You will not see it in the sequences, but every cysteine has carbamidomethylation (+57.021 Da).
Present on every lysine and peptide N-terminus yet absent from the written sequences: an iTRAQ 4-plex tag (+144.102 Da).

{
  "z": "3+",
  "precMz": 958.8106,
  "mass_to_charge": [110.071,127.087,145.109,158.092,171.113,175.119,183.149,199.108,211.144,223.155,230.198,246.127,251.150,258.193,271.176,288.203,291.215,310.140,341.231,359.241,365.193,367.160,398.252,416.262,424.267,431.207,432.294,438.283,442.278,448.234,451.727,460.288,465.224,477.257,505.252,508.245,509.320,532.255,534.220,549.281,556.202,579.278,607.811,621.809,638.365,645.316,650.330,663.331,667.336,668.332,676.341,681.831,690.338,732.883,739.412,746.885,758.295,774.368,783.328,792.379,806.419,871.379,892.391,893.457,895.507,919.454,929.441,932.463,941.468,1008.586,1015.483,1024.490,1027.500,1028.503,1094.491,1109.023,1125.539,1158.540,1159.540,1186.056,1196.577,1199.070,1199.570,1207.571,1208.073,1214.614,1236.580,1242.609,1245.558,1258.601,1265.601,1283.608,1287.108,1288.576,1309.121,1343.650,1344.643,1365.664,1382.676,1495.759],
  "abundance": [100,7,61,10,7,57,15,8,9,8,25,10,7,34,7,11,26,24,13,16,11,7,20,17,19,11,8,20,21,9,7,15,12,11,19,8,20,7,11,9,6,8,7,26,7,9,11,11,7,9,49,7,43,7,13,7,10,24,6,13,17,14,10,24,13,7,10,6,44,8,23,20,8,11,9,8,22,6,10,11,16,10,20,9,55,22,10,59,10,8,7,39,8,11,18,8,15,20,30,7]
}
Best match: LTTPTYGDLNHLVSATMSGVTTCLR and a sodium ion in place of a proton (+21.982 Da), position not fixed by the fragments
Assignment confidence: 90%
Explained peaks: imm(H) at 110.071, whole tag at 145.109, b10 at 1242.609, y1 at 175.119, y22++ at 1208.073, b11++ at 690.338, y12 at 1283.608, b1 at 258.193, y13 at 1382.676, a1 at 230.198, y8 at 893.457, b8 at 1015.483, a10 at 1214.614, y10 at 1125.539, b3-H2O at 442.278, y9 at 1024.490, y22-NH3++ at 1199.570, y24++ at 1309.121, y7 at 806.419, y11 at 1196.577, b2 at 359.241, b3 at 460.288, b2-H2O at 341.231, y2 at 288.203, int(LNH) at 365.193, y3-NH3 at 431.207, y5 at 650.330, y1-NH3 at 158.092, y21++ at 1159.540, y22-H2O++ at 1199.070, y4 at 549.281, y3 at 448.234, y20++ at 1109.023, y19++ at 1027.500, a3 at 432.294, int(TP) at 199.108, int(HL-CO) at 223.155, y23++ at 1258.601, y14 at 1495.759, b11-NH3++ at 681.831, y4-NH3 at 532.255, y12-H2O at 1265.601, int(HL) at 251.150, y2-NH3 at 271.176, int(TP-CO) at 171.113, b12++ at 746.885, int(PTYGD(na)) at 556.202

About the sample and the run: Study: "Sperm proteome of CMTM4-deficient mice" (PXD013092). The sample was taken from Mus musculus. Recorded for this sample: material: sperm; itraq mix: Cmtm4 knockout and wild type. Cleaved with trypsin. Instrument of acquisition: Q Exactive.